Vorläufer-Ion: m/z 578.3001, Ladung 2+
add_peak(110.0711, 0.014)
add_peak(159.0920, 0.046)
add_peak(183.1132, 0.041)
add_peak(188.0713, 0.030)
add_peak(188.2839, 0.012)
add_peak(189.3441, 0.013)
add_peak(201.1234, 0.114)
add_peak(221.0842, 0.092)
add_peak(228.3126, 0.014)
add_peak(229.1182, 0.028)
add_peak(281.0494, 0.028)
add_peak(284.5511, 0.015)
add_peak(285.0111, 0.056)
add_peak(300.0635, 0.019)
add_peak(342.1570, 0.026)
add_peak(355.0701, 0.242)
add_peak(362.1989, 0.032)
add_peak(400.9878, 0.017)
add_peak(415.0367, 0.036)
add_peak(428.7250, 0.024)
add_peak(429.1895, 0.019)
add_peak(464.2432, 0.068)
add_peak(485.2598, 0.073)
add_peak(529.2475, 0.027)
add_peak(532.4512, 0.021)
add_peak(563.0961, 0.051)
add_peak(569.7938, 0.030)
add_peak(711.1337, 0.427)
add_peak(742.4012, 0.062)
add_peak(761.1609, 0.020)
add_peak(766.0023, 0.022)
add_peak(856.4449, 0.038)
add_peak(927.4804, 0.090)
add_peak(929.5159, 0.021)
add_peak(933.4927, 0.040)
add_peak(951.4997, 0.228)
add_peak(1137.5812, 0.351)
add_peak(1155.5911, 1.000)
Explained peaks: 110.0711 = imm. H; 159.0920 = imm. W; 201.1234 = a2+; 229.1182 = b2+; 342.1570 = y2+; 428.7250 = y7++; 429.1895 = y3+; 464.2432 = y8++; 742.4012 = y6+; 856.4449 = y7+; 927.4804 = y8+; 933.4927 = b9-H2O+; 951.4997 = b9+; 1155.5911 = precursor+
Top hit: EVANGKKSHW, high
Molecular formula: C51H78N16O15; Precursor error: +2.1 ppm; Share of listed intensity explained: 52%; Cleavages seen: 6 of 9; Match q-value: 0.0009; From protein: CCR4-NOT transcription complex subunit 6-like (CNOT6L, Q96LI5); Protein positions: 27-36; Observed mass: 1154.586 Da; Stretches of unproven order: E1-V2, G5-K7

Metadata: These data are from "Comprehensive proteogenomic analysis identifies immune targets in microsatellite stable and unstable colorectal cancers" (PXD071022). organism=Homo sapiens. Experimental condition: material: primary tumor tissue (large intestine); clinical group: colorectal adenocarcinoma; extract: HLA class I peptides (W6/32 immunoprecipitation). Peptides analyzed as is, no protease digest. The instrument in this experiment was Orbitrap Ascend.